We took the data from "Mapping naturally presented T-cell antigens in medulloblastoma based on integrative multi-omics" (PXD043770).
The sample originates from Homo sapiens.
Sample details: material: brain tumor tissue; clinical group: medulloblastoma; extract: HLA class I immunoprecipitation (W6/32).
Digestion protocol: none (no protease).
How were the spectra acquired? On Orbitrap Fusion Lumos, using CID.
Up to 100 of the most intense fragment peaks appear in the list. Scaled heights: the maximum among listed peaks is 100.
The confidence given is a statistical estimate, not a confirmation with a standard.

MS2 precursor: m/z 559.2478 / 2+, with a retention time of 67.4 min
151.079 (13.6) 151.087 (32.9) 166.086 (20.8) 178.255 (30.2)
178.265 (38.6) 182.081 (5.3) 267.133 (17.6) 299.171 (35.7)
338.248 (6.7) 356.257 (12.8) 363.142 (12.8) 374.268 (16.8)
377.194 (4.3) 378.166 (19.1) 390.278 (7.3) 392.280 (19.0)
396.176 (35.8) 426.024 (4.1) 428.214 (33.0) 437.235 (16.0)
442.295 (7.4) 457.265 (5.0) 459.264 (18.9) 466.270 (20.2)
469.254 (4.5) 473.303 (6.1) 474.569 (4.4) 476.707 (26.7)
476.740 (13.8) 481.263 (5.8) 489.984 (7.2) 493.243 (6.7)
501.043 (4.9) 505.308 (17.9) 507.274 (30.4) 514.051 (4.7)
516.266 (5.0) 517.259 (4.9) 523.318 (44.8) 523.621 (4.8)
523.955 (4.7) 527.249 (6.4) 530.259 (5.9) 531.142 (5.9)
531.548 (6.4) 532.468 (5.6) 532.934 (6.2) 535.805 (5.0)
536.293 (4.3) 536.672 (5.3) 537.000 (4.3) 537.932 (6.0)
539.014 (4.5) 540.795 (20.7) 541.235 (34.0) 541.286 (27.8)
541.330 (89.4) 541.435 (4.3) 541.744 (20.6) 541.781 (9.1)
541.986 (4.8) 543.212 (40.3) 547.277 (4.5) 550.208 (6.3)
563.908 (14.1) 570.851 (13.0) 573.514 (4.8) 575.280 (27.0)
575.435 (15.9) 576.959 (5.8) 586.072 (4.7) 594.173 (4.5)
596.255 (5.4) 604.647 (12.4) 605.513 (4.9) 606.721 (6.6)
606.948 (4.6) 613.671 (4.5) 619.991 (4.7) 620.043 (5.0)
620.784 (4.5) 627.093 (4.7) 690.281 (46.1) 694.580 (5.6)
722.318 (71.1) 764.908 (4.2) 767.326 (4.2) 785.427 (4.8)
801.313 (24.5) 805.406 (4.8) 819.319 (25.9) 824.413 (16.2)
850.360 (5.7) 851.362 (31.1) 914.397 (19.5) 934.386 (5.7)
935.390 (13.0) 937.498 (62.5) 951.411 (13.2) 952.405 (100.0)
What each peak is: y1 166.086; y2 267.133; b3 299.171; y3-18 378.166; y3 396.176; b4 428.214; p-64(2+) 527.249; y4 543.212; b5 575.280; y5 690.281; b6 722.318; y6-18 801.313; y6 819.319; b7 851.362; y7-18 914.397; b8 952.405
Sequences that fit:
* NAIEFM[+15.9949]ETF, probability 99%
PTMs: oxidation on M6; Formula: C50H72N10O17S; Theoretical neutral mass: 1116.4798 Da; Backbone bonds with an ion: 6 of 8; Protein: Tandem C2 domains nuclear protein (TC2N, Q8N9U0); Residues: 285-293; Species: Homo sapiens; Residues whose order the peaks leave open: N1-I3